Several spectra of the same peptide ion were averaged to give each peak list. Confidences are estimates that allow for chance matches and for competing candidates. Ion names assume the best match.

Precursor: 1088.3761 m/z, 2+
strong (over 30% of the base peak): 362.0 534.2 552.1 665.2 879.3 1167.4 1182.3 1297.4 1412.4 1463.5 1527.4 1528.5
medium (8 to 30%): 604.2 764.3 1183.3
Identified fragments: {"y5": 665.2, "y10": 1182.3, "y11 +D": 1297.4, "y12 +D": 1412.4, "y13 +D": 1527.4, "b7": 764.3, "b8 +D": 879.3, "y10 M+1": 1183.3, "y13 M+1": 1528.5}
Proposed sequence: SSMDDIDDDGDDDDDLDM[Oxidation]R, 0.90
PTMs: oxidation on M18 | Formula: C80H122N22O45S2 | Share of listed intensity explained: 51% | Cleavages seen: 5 of 18

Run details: Source organism: Zea mays. Fragmentation technique: HCD. Low-resolution MS/MS; allow 0.5 m/z on fragment masses.